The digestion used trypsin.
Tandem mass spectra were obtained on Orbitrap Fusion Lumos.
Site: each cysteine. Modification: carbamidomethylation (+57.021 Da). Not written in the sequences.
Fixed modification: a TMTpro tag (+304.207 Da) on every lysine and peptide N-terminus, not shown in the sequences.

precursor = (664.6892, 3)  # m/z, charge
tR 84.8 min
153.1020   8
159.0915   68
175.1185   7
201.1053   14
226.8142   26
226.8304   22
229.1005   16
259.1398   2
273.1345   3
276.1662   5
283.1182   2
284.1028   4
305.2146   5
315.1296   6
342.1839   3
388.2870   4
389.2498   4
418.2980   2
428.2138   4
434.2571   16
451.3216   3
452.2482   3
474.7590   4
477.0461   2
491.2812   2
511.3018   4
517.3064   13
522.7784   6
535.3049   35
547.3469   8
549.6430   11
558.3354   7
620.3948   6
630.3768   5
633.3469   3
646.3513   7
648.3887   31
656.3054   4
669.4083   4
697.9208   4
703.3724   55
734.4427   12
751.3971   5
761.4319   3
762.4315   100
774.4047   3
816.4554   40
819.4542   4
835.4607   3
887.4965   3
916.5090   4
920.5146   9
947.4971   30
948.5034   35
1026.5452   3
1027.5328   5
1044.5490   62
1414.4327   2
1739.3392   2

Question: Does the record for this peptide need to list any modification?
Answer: Negative.

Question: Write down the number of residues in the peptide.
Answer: Peptide length = 14 residues.

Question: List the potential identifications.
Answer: {"ETLNWPMIGEQLTR": "very high"}

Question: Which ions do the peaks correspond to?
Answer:
- y1, 175.1185
- y2, 276.1662
- y3, 389.2498
- y4, 517.3064
- y5, 646.3513
- y6, 703.3724
- y7, 816.4554
- y8, 947.4971
- y9, 1044.5490
- y9^2+, 522.7784
- b1, 434.2571
- b2, 535.3049
- b3, 648.3887
- b4, 762.4315
- b5, 948.5034
- y2-NH3, 259.1398
- y9-H2O, 1026.5452
- b3-H2O, 630.3768
- a3, 620.3948
- a5, 920.5146
- internal-PM-CO, 201.1053
- internal-PM, 229.1005
- internal-GEQ, 315.1296
- internal-PMI, 342.1839
- internal-IGEQ, 428.2138
- internal-PMIGEQ, 656.3054
- imm(W), 159.0915
- tag ion, 305.2146

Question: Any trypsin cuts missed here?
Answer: It has none.